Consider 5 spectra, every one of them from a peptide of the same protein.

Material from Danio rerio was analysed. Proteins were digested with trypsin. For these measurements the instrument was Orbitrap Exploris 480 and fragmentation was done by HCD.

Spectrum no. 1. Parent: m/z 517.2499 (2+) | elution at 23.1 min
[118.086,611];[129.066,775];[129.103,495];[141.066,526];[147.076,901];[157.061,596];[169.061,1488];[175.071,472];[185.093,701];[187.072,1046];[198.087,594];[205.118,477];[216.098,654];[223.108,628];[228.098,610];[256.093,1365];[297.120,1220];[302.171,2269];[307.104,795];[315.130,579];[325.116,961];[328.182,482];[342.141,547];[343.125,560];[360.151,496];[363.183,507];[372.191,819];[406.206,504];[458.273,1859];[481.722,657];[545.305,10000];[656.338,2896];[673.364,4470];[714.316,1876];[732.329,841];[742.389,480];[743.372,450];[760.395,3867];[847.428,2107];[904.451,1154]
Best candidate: EGSSQSRPSV, confident
Marked peaks: 118.09 y1+, 205.12 y2+, 302.17 y3+, 458.27 y4+, 545.31 y5+, 673.36 y6+, 760.40 y7+, 847.43 y8+, 904.45 y9+, 187.07 b2+, 732.33 b7+, 656.34 y6-NH3+, 328.18 y6-H2O++, 742.39 y7-H2O+, 743.37 y7-NH3+, 372.19 y7-NH3++, 169.06 b2-H2O+, 256.09 b3-H2O+, 343.13 b4-H2O+, 714.32 b7-H2O+, 147.08 internal SS-CO, 157.06 internal SS-H2O, 175.07 internal SS, 185.09 internal PS, 198.09 internal SQ-H2O, 216.10 internal SQ, 360.15 internal GSSQ

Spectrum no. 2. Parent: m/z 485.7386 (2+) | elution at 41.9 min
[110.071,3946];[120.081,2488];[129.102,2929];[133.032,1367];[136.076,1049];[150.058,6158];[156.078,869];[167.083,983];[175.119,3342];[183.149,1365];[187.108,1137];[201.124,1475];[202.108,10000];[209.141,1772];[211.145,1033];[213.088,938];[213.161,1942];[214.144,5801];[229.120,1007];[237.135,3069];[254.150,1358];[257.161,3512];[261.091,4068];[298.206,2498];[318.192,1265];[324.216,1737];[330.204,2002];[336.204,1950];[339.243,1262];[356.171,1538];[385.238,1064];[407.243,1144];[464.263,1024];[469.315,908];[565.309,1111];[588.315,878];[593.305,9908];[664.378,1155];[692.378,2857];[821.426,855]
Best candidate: HVVAGEVEM, confident
Marked peaks: 150.06 y1+, 237.14 b2+, 336.20 b3+, 407.24 b4+, 464.26 b5+, 593.31 b6+, 692.38 b7+, 821.43 b8+, 261.09 y2-H2O+, 318.19 b3-H2O+, 209.14 a2+, 565.31 a6+, 664.38 a7+, 201.12 internal EV-CO, 229.12 internal EV, 110.07 Imm-H

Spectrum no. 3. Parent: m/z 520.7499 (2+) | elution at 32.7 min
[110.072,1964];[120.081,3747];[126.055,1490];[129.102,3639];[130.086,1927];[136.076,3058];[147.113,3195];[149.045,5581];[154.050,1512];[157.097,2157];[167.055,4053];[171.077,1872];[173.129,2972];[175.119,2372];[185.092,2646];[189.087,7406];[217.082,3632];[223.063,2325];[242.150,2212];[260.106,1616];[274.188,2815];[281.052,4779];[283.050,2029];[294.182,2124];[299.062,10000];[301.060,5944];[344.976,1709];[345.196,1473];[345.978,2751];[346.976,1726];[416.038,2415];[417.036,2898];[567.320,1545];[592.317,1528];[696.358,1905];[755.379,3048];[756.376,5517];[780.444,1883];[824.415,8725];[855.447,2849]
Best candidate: SEGAESSVFK, confident
Marked peaks: 147.11 y1+, 294.18 y2+, 567.32 y5+, 696.36 y6+, 824.42 y8+, 217.08 b2+, 129.10 y1-H2O+, 130.09 y1-NH3+, 189.09 a2+, 120.08 Imm-F

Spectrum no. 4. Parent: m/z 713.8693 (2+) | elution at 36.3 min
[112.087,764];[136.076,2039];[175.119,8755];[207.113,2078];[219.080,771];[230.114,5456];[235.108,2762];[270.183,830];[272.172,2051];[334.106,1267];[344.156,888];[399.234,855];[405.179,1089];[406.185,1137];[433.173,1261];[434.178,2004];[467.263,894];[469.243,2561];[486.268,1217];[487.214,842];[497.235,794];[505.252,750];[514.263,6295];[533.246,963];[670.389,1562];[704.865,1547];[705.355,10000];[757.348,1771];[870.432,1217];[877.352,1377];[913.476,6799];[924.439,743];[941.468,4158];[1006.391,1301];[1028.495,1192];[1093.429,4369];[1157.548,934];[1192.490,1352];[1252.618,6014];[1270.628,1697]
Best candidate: RIEDNELAPVDR, confident
Marked peaks: 175.12 y1+, 486.27 y4+, 670.39 y6+, 913.48 y8+, 1028.50 y9+, 1157.55 y10+, 1270.63 y11+, 399.23 b3+, 514.26 b4+, 757.35 b6+, 870.43 b7+, 941.47 b8+, 1252.62 b11+, 469.24 y4-NH3+, 497.24 b4-NH3+, 924.44 b8-NH3+, 704.87 precursor-H2O++, 705.36 precursor-NH3++, 112.09 Imm-R-NH3

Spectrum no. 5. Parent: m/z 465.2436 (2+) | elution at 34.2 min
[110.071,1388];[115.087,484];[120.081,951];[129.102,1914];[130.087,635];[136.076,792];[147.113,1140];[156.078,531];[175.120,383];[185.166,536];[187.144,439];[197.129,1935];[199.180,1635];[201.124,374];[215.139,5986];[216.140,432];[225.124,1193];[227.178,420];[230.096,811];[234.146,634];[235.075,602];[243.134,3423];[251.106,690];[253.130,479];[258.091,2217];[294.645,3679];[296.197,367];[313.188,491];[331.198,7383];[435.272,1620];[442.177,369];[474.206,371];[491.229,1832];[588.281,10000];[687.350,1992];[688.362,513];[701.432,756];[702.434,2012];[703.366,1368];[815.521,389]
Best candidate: ELVPC[+57.0215]PSK, confident
Marked peaks: 147.11 y1+, 234.15 y2+, 331.20 y3+, 491.23 y4+, 588.28 y5+, 294.65 y5++, 687.35 y6+, 243.13 b2+, 129.10 y1-H2O+, 130.09 y1-NH3+, 313.19 y3-H2O+, 474.21 y4-NH3+, 225.12 b2-H2O+, 215.14 a2+, 197.13 internal VP, 230.10 internal PC[+57.0215]-CO, 258.09 internal PC[+57.0215], 442.18 internal PC[+57.0215]PS, 216.14 a2+ iso1

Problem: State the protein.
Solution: Villin-1 (vil1, F1QVU3).

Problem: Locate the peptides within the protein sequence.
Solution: ELVPCPSK (29-36), HVVAGEVEM (148-156), SEGAESSVFK (336-345), RIEDNELAPVDR (406-417), EGSSQSRPSV (508-517).

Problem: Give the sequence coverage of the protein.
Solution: 6% coverage, from 49 of 834 residues.